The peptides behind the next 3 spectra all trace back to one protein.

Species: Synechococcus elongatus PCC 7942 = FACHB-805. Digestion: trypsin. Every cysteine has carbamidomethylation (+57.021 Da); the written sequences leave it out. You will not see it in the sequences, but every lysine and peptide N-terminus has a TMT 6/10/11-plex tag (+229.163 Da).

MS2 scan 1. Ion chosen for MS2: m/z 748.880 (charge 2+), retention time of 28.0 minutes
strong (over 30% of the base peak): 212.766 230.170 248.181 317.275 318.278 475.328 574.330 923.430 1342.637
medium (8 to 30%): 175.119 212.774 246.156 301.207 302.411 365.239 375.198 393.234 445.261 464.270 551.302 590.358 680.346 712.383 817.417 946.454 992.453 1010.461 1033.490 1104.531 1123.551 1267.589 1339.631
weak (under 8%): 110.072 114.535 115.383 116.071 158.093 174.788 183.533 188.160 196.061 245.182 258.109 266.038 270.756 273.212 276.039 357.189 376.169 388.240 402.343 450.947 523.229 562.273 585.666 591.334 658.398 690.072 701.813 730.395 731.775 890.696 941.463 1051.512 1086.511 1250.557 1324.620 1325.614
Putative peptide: YASEQDSLQAR 99%
Labelled peaks: {"whole tag": 230.170, "y5": 574.330, "b6": 923.430, "y1": 175.119, "b1": 393.234, "a1": 365.239, "y10": 1104.531, "b7": 1010.461, "b2": 464.270, "y9": 1033.490, "b4": 680.346, "b8": 1123.551, "y7": 817.417, "b3": 551.302, "y2": 246.156, "b7-H2O": 992.453, "y8": 946.454, "y10-H2O": 1086.511, "y3-NH3": 357.189, "y1-NH3": 158.093}

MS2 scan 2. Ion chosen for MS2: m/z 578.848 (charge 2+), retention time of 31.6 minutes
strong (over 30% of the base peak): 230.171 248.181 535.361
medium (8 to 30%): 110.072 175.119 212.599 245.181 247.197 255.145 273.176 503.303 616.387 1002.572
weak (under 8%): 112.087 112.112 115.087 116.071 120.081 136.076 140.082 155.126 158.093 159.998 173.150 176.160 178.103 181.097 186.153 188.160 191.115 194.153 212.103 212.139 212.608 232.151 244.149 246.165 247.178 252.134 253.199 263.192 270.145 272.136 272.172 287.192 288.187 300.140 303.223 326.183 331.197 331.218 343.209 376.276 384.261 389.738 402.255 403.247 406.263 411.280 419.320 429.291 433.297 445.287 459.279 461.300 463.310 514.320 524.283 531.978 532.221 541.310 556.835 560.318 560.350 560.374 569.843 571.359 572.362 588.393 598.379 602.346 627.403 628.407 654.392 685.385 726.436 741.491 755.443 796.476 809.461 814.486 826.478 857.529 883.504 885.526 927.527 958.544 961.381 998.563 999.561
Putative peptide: TATLPTAPR 99%
Labelled peaks: {"whole tag": 230.171, "b4": 616.387, "y2-NH3": 255.145, "y1": 175.119, "b3": 503.303, "y5": 541.310, "b6": 814.486, "b1": 331.218, "y2": 272.172, "a1": 303.223, "b7": 885.526, "y8": 826.478, "imm(R-NH3)": 112.087, "y1-NH3": 158.093, "b4-H2O": 598.379, "y5-NH3": 524.283, "b2": 402.255, "y3-NH3": 326.183, "prec-H2O 2+": 569.843, "PTA-H2O internal": 252.134, "y6": 654.392, "PTA internal": 270.145, "a7": 857.529, "y7": 755.443, "a4": 588.393, "b6-H2O": 796.476, "y3": 343.209}

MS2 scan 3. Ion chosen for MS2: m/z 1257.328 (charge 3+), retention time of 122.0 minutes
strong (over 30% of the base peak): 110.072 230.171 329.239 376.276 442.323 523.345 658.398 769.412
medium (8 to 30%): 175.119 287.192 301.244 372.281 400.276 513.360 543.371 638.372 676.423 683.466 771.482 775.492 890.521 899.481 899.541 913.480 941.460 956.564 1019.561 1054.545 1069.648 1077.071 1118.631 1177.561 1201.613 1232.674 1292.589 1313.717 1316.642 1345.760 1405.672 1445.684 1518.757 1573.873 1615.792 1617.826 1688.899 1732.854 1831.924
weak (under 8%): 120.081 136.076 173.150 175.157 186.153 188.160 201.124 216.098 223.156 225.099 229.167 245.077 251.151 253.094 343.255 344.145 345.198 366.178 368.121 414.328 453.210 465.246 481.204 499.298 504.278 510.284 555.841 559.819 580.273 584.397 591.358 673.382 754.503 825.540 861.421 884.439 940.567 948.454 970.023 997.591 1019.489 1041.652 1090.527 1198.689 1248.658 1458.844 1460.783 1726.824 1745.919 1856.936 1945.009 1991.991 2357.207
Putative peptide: GILYVDEVNLLDDHLVDVLLDSAASGWNTVER 99%
Labelled peaks: {"whole tag": 230.171, "imm(H)": 110.072, "b7": 1019.561, "y11": 1177.561, "b3": 513.360, "b6": 890.521, "b4": 676.423, "y1": 175.119, "b17 2+": 1077.071, "b5": 775.492, "b2": 400.276, "b9": 1232.674, "b14 2+": 913.480, "b13": 1688.899, "b8": 1118.631, "y17": 1831.924, "y14": 1518.757, "y13": 1405.672, "y12": 1292.589, "y16": 1732.854, "y15": 1617.826, "b1": 287.192, "b12": 1573.873, "a2": 372.281, "b10": 1345.760, "imm(Y)": 136.076, "DDH internal": 368.121, "y4": 504.278, "b15 2+": 970.023, "y18": 1945.009, "y8": 948.454, "DHLV internal": 465.246, "y9": 1019.489, "y10": 1090.527, "b11": 1458.844, "LDDH internal": 481.204, "y11-H2O 2+": 580.273, "VDE internal": 344.145, "y7": 861.421, "DHL internal": 366.178, "ASG internal": 216.098}

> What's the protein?
Mg-protoporphyrin IX chelatase (Synpcc7942_0583, Q31QQ4).

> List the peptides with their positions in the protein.
TATLPTAPR (2-10), GILYVDEVNLLDDHLVDVLLDSAASGWNTVER (146-177), YASEQDSLQAR (245-255).

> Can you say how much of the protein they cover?
The peptides cover 52 of the 364 residues, i.e. 14%.